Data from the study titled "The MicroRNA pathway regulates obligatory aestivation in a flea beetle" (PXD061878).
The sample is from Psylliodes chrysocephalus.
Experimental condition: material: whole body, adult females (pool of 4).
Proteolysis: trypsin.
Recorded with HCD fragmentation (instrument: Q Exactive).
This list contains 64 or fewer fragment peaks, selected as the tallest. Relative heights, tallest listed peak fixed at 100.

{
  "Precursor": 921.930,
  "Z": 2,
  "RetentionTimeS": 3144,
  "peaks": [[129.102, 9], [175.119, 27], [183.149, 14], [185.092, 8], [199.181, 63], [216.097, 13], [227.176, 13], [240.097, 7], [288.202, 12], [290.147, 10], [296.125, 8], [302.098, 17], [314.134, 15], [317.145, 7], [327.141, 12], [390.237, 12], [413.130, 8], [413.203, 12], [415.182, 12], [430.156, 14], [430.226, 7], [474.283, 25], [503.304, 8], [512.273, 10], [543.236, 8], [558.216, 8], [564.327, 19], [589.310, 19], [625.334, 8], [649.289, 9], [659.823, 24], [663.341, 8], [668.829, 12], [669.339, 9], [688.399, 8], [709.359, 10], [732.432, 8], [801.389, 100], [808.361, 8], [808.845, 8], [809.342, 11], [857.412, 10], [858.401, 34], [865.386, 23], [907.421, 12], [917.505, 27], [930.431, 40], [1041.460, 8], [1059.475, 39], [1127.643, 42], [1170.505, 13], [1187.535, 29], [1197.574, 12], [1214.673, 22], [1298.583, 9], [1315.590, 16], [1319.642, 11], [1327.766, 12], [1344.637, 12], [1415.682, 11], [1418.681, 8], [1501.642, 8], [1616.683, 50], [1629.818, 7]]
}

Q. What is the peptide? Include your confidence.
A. {"IIN[+0.9840]GEQQEEPDDWLR": "99%"}

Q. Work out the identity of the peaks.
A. 175.119 (y1), 288.202 (y2), 474.283 (y3), 589.310 (y4), 801.389 (y6), 930.431 (y7), 1059.475 (y8), 1187.535 (y9), 1315.590 (y10), 1616.683 (y13), 808.845 (y13++), 865.386 (y14++), 227.176 (b2), 1041.460 (y8-H2O), 1170.505 (y9-NH3), 649.289 (y10-H2O++), 199.181 (a2), 302.098 (int. N[+0.9840]GE), 415.182 (int. IN[+0.9840]GE), 430.156 (int. N[+0.9840]GEQ), 809.342 (y13++ isotope)

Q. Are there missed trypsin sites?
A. No site was missed.